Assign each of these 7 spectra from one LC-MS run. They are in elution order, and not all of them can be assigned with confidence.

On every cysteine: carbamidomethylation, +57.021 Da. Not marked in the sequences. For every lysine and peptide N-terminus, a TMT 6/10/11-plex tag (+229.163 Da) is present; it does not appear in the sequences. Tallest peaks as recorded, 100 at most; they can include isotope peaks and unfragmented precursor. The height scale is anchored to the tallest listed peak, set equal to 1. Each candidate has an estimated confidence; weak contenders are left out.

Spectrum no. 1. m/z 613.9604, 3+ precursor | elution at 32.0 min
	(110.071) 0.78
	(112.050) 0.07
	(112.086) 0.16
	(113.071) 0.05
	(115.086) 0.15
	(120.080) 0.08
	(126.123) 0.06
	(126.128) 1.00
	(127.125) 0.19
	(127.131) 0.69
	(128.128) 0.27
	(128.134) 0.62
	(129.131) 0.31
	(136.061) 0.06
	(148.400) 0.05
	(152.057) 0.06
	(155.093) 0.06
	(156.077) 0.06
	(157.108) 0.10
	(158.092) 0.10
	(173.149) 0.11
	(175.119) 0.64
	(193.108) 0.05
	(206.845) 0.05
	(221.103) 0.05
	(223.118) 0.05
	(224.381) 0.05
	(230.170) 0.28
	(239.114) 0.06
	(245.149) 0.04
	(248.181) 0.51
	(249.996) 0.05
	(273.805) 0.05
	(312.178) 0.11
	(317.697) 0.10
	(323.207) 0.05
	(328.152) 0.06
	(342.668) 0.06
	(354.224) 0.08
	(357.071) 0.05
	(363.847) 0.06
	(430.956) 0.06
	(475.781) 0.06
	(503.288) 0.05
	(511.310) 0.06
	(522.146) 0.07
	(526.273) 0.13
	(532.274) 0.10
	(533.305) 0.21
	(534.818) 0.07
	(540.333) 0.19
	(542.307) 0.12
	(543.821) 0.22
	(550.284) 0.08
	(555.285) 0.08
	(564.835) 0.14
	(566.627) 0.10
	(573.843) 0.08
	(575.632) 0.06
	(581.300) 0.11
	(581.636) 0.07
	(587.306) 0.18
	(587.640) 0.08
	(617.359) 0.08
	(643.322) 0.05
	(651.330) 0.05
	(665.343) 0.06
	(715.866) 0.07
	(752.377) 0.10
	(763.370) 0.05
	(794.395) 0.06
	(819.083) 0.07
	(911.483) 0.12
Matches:
1) FTRT[Phospho]SGETTHTHR 0.65
2) FTRTS[Phospho]GETTHTHR 0.30
Positional isomers that this scan does not fully resolve.
Annotation, assuming the first: 175.119: y1, 312.178: y2, 550.284: y4, 651.330: y5, 752.377: y6, 317.697: b3 2+, 157.108: y1-H2O, 158.092: y1-NH3, 532.274: y4-H2O, 617.359: b3-NH3, 665.343: b10-H3PO4 2+, 715.866: b11-H3PO4 2+, 581.300: parent-H3PO4 3+, 110.071: imm H, 112.086: imm R-NH3, 120.080: imm F, 230.170: tag ion, 126.123: tag reporter, 126.128: tag reporter, 127.125: tag reporter, 127.131: tag reporter, 128.128: tag reporter, 128.134: tag reporter, 129.131: tag reporter, 581.636: parent-H3PO4 3+ M+1

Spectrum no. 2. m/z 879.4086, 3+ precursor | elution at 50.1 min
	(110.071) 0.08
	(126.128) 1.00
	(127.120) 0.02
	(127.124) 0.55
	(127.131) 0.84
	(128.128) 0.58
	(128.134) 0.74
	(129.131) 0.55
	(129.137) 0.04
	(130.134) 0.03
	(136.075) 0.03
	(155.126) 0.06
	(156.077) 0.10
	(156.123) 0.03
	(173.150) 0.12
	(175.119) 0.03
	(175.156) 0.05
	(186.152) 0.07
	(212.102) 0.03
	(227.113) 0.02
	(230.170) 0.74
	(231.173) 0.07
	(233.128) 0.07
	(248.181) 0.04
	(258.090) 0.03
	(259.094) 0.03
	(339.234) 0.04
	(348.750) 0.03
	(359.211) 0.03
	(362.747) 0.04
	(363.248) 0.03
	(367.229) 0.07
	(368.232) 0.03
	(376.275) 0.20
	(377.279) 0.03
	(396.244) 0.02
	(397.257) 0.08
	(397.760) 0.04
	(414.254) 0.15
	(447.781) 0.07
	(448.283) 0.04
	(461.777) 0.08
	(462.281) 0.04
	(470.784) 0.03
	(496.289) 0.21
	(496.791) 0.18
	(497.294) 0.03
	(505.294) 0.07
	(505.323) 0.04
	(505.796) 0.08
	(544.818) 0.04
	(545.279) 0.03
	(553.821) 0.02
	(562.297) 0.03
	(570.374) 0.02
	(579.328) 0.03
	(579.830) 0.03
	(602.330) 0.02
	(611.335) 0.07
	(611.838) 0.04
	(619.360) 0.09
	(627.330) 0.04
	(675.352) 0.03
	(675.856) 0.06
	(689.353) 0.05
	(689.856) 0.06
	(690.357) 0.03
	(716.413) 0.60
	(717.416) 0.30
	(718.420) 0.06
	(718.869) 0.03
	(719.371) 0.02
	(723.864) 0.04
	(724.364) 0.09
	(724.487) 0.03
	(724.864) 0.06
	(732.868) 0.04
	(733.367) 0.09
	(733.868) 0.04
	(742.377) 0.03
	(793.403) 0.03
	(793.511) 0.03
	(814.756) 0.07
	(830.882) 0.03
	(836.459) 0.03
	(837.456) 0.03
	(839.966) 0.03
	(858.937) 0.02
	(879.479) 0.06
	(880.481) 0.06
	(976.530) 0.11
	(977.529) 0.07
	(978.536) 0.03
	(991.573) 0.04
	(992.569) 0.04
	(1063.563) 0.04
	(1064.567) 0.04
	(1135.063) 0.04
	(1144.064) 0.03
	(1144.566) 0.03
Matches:
1) HKS[Phospho]ESPCES[Phospho]PYPNEK 0.85
2) HKSES[Phospho]PCES[Phospho]PYPNEK 0.10
Positional isomers that this scan does not fully resolve.
Modified residues: phosphorylation on S3 and phosphorylation on S9
Annotation, assuming the first: 376.275: y1, 505.323: y2, 619.360: y3, 716.413: y4, 976.530: y6, 367.229: b1, 724.487: b2, 362.747: b2 2+, 602.330: y3-NH3, 793.511: b3-H3PO4, 397.257: b3-H3PO4 2+, 461.777: b4-H3PO4 2+, 505.294: b5-H3PO4 2+, 545.279: b5-H2O 2+, 553.821: b6-H3PO4 2+, 339.234: a1, 110.071: imm H, 136.075: imm Y, 230.170: tag ion, 126.128: tag reporter, 127.120: tag reporter, 127.124: tag reporter, 127.131: tag reporter, 128.128: tag reporter, 128.134: tag reporter, 129.131: tag reporter, 129.137: tag reporter, 130.134: tag reporter, 231.173: tag ion M+1, 363.248: b2 2+ M+1, 368.232: b1 M+1, 377.279: y1 M+1, 397.760: b3-H3PO4 2+ M+1, 462.281: b4-H3PO4 2+ M+1, 505.796: b5-H3PO4 2+ M+1, 717.416: y4 M+1, 718.420: y4 M+2, 977.529: y6 M+1, 978.536: y6 M+2

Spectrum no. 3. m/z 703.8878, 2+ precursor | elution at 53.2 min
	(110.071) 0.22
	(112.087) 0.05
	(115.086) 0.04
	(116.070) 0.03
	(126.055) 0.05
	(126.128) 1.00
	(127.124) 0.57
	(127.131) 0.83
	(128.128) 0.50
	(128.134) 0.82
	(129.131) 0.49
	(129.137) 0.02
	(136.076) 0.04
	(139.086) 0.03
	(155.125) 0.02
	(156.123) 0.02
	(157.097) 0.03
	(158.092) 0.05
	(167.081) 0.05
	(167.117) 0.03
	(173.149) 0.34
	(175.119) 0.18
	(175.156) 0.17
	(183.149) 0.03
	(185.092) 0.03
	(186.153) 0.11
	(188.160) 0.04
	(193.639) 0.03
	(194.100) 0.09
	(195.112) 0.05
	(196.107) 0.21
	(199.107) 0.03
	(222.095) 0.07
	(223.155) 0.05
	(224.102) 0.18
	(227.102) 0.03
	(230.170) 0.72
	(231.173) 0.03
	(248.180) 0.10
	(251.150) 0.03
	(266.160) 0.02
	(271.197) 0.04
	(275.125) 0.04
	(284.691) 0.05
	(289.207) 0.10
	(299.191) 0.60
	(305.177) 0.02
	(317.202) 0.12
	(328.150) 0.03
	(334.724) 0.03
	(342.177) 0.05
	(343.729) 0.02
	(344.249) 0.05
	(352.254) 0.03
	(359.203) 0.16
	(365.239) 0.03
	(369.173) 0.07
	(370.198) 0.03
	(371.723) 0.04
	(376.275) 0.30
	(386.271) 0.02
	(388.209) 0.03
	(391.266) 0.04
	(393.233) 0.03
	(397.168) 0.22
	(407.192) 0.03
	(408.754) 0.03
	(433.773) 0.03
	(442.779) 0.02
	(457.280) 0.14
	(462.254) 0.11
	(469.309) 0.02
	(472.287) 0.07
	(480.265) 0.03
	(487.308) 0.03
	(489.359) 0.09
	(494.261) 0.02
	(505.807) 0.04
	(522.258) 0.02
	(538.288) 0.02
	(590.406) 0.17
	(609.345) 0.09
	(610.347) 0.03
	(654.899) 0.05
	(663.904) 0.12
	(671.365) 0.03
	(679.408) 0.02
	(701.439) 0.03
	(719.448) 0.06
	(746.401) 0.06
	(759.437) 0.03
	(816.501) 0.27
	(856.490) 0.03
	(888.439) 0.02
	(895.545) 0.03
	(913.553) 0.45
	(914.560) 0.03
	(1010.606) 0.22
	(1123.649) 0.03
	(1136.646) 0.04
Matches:
1) S[Phospho]PPPETIK 0.90
2) S[Phospho]PPPETLK 0.05
The sequence fits with Ile and with Leu.
Modified residues: phosphorylation on S1
Annotation, assuming the first: 376.275: y1, 489.359: y2, 590.406: y3, 719.448: y4, 816.501: y5, 408.754: y5 2+, 913.553: y6, 457.280: y6 2+, 1010.606: y7, 505.807: y7 2+, 397.168: b1, 701.439: y4-H2O, 895.545: y6-H2O, 369.173: a1, 654.899: parent-H3PO4 2+, 328.150: int PET, 522.258: int PPPET, 538.288: int PPETI, 230.170: tag ion, 126.128: tag reporter, 127.124: tag reporter, 127.131: tag reporter, 128.128: tag reporter, 128.134: tag reporter, 129.131: tag reporter, 129.137: tag reporter, 231.173: tag ion M+1, 914.560: y6 M+1

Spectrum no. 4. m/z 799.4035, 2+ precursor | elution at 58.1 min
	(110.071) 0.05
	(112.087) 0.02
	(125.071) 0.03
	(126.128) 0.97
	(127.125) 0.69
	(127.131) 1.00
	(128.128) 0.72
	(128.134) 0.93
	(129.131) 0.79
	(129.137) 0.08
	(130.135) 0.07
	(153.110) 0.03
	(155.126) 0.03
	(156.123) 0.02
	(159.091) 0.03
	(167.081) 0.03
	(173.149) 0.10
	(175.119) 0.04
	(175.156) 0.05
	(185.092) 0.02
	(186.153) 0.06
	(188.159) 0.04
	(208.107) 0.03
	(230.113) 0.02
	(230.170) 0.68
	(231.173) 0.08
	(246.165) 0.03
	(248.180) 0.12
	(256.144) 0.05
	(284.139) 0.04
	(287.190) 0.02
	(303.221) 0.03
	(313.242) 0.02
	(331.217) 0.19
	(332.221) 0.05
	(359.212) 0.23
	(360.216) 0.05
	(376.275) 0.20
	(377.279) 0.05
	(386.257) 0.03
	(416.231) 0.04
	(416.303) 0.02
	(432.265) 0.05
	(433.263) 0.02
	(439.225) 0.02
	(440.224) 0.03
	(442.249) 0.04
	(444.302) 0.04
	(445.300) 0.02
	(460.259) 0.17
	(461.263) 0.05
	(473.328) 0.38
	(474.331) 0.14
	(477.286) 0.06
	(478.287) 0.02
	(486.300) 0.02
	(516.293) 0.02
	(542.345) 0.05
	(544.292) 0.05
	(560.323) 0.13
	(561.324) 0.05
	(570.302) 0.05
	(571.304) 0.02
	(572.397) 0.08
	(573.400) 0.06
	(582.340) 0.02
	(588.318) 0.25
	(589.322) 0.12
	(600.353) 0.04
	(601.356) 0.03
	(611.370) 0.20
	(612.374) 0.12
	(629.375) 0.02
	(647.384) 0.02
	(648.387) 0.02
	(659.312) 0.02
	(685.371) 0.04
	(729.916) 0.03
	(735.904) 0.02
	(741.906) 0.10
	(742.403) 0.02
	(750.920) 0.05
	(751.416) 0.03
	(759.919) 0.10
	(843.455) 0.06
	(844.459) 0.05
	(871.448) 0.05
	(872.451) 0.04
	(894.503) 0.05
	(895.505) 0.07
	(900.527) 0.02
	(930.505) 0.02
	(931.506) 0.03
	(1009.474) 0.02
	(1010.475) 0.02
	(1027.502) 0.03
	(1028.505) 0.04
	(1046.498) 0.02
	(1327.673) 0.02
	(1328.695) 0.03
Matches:
1) ETQPWS[Phospho]SPK 0.65
2) ETQPWSS[Phospho]PK 0.35
Positional isomers that this scan does not fully resolve.
Annotation, assuming the first: 376.275: y1, 473.328: y2, 359.212: b1, 460.259: b2, 588.318: b3, 685.371: b4, 871.448: b5, 542.345: y3-H2O, 629.375: y4-H3PO4, 442.249: b2-H2O, 570.302: b3-H2O, 1027.502: b7-H3PO4, 331.217: a1, 432.265: a2, 560.323: a3, 843.455: a5, 159.091: imm W, 230.170: tag ion, 126.128: tag reporter, 127.125: tag reporter, 127.131: tag reporter, 128.128: tag reporter, 128.134: tag reporter, 129.131: tag reporter, 129.137: tag reporter, 130.135: tag reporter, 231.173: tag ion M+1, 332.221: a1 M+1, 360.216: b1 M+1, 377.279: y1 M+1, 461.263: b2 M+1, 474.331: y2 M+1, 561.324: a3 M+1, 571.304: b3-H2O M+1, 589.322: b3 M+1, 844.459: a5 M+1, 872.451: b5 M+1

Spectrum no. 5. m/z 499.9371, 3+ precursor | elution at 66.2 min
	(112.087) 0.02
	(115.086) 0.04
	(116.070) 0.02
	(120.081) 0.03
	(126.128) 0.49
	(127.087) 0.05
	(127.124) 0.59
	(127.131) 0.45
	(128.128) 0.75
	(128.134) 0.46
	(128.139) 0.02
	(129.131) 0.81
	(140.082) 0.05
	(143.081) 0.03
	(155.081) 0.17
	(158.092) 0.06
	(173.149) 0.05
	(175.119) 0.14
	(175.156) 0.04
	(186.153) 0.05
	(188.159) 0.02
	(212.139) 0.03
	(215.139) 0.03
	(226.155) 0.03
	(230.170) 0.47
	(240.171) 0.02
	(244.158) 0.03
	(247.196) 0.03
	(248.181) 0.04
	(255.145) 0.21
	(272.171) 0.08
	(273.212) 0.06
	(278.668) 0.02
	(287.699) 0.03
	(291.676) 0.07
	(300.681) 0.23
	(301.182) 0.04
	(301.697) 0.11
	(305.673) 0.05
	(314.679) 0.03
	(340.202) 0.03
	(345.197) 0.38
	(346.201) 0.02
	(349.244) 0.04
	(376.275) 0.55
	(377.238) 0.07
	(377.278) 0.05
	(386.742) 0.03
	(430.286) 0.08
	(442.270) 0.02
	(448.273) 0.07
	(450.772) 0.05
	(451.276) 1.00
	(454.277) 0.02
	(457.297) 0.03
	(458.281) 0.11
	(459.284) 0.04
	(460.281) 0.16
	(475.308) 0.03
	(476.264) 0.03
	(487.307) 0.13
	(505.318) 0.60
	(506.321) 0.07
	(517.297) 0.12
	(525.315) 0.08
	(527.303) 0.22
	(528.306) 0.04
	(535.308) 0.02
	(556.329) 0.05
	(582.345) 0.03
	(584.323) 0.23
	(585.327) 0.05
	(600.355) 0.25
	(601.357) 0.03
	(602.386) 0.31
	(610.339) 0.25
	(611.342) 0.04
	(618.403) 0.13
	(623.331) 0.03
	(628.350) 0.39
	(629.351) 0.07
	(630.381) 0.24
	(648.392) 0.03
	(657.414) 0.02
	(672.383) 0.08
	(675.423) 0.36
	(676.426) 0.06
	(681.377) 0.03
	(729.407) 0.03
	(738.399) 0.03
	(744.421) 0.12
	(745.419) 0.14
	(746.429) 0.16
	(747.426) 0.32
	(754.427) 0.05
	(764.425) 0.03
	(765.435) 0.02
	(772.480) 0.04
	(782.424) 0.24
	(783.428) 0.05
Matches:
1) DLST[Phospho]PGLEK 0.75
2) DLS[Phospho]TPGLEK 0.20
Positional isomers that this scan does not fully resolve.
Annotation, assuming the first: 376.275: y1, 505.318: y2, 618.403: y3, 675.423: y4, 772.480: y5, 386.742: y5 2+, 345.197: b1, 458.281: b2, 487.307: y2-H2O, 244.158: y2-H2O 2+, 657.414: y4-H2O, 527.303: b3-H2O, 628.350: b4-H3PO4, 782.424: b6-H3PO4, 430.286: a2, 230.170: tag ion, 126.128: tag reporter, 127.124: tag reporter, 127.131: tag reporter, 128.128: tag reporter, 128.134: tag reporter, 128.139: tag reporter, 129.131: tag reporter, 346.201: b1 M+1, 377.278: y1 M+1, 459.284: b2 M+1, 506.321: y2 M+1, 528.306: b3-H2O M+1, 629.351: b4-H3PO4 M+1, 676.426: y4 M+1, 783.428: b6-H3PO4 M+1

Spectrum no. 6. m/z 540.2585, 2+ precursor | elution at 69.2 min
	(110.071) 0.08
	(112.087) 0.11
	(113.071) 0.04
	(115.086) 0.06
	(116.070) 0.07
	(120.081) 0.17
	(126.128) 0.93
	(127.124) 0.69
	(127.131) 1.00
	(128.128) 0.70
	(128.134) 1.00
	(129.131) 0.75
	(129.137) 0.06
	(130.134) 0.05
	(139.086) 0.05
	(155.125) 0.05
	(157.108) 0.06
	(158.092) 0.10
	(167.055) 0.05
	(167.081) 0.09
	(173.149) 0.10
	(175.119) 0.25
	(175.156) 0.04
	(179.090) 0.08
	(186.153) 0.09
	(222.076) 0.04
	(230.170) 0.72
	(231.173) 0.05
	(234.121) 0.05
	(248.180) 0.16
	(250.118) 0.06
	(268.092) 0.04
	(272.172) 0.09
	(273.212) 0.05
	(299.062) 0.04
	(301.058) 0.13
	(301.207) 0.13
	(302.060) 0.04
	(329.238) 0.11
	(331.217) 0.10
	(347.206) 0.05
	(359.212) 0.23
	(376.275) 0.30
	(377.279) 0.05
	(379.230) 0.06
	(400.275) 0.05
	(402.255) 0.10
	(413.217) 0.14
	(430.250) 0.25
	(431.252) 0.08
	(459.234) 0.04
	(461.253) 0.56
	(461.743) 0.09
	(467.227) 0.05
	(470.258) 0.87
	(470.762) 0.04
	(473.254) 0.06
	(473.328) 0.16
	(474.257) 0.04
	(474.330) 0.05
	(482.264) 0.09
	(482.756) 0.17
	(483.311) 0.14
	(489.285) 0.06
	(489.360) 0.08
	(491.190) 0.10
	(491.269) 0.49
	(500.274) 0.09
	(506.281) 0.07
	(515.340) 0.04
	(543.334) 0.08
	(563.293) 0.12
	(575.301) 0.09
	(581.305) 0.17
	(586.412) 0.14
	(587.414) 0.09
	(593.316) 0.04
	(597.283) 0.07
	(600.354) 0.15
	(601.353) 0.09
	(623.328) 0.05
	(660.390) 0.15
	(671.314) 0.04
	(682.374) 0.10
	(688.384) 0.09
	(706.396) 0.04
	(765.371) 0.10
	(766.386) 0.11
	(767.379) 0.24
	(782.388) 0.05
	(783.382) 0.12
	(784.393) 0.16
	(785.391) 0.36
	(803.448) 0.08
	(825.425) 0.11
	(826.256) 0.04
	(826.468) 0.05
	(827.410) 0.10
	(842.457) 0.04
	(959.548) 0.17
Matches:
1) AENPS[Phospho]PR 0.90
Modified residues: phosphorylation on S5
Annotation: 175.119: y1, 272.172: y2, 301.207: b1, 430.250: b2, 157.108: y1-H2O, 158.092: y1-NH3, 623.328: b4-H2O, 273.212: a1, 402.255: a2, 491.269: parent-H3PO4 2+, 112.087: imm R-NH3, 230.170: tag ion, 126.128: tag reporter, 127.124: tag reporter, 127.131: tag reporter, 128.128: tag reporter, 128.134: tag reporter, 129.131: tag reporter, 129.137: tag reporter, 130.134: tag reporter, 231.173: tag ion M+1, 431.252: b2 M+1

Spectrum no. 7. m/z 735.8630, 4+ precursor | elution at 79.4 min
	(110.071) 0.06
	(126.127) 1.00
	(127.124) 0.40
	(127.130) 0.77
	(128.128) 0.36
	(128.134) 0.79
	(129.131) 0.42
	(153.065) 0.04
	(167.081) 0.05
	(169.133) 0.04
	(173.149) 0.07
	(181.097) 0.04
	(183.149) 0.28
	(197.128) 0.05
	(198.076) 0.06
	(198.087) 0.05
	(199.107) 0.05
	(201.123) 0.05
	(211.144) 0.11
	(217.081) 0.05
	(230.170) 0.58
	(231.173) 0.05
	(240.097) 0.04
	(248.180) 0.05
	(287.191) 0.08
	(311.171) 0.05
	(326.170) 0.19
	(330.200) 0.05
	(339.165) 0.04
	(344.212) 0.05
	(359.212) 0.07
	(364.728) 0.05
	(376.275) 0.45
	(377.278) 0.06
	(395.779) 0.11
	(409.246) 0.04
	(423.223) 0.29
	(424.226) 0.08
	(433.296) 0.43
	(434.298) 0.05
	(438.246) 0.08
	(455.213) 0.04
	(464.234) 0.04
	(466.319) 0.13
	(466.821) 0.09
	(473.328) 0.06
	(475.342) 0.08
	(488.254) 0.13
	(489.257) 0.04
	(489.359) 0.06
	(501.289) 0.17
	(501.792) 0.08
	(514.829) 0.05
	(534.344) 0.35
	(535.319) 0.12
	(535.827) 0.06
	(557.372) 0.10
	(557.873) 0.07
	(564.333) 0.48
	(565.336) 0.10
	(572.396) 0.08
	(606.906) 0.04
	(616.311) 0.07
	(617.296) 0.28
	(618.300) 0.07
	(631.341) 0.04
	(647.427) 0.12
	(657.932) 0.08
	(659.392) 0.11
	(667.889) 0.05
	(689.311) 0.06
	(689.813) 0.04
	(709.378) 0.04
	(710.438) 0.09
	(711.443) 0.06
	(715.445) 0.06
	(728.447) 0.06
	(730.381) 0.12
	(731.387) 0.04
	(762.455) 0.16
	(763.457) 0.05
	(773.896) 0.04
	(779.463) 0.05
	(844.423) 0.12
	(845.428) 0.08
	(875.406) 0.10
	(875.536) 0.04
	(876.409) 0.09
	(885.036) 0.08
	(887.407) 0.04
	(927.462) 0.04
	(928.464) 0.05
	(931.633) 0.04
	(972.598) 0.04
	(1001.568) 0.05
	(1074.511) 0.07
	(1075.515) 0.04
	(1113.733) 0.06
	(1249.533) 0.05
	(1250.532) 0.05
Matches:
1) GPPT[Phospho]PRTTPTMS[Phospho]EEPPLDLTGK 0.40
2) GPPT[Phospho]PRTTPT[Phospho]MSEEPPLDLTGK 0.35
3) GPPT[Phospho]PRTT[Phospho]PTMSEEPPLDLTGK 0.20
Positional isomers that this scan does not fully resolve.
Annotation, assuming the first: 376.275: y1, 433.296: y2, 534.344: y3, 647.427: y4, 762.455: y5, 875.536: y6, 972.598: y7, 287.191: b1, 564.333: b4-H3PO4, 409.246: b6-H3PO4 2+, 887.407: b14-H3PO4 2+, 326.170: int PLD, 423.223: int PPLD, 230.170: tag ion, 126.127: tag reporter, 127.124: tag reporter, 127.130: tag reporter, 128.128: tag reporter, 128.134: tag reporter, 129.131: tag reporter, 231.173: tag ion M+1, 377.278: y1 M+1, 424.226: int PPLD M+1, 434.298: y2 M+1, 565.336: b4-H3PO4 M+1, 763.457: y5 M+1

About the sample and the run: Biological source: Homo sapiens. Protease: trypsin. MS used: Q Exactive.